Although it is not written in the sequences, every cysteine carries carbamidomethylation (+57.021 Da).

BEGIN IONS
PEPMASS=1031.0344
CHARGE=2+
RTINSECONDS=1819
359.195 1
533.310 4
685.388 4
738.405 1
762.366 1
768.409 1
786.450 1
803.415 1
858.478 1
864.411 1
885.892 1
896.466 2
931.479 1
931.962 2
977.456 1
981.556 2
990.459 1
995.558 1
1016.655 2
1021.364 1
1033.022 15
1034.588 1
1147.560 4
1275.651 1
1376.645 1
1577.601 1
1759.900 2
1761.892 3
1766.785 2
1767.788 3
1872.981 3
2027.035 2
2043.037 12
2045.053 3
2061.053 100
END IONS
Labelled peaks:
y7 762.366
y9 +NT 977.456
y11 +GL 1147.560
y13 +TQ 1376.645
y17 1759.900
y18 +L 1872.981
b4 359.195
b7 +VNI 685.388
b8 +T 786.450
b9-H2O 896.466
parent 2061.053
Proposed peptide: TSLGVNITQGLNTNDSADLK
Confidence: 0.90
Also possible: nothing close
PTMs: none
Chemical formula: C85H145N25O34
Precursor mass error: +7.6 ppm
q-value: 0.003

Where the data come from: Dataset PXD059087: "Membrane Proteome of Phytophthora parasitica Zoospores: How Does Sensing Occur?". The sample is from Phytophthora nicotianae. Experimental condition: material: zoospore flagella membrane fraction; time: zoospore stage; medium: V8 liquid medium, then 2% water agar for 7 days, zoospores released in water; extract: membrane-enriched (Mem-PER), SDS-PAGE gel band in-gel tryptic digest. Cleavage enzyme: trypsin. What were the spectra measured on? timsTOF Pro.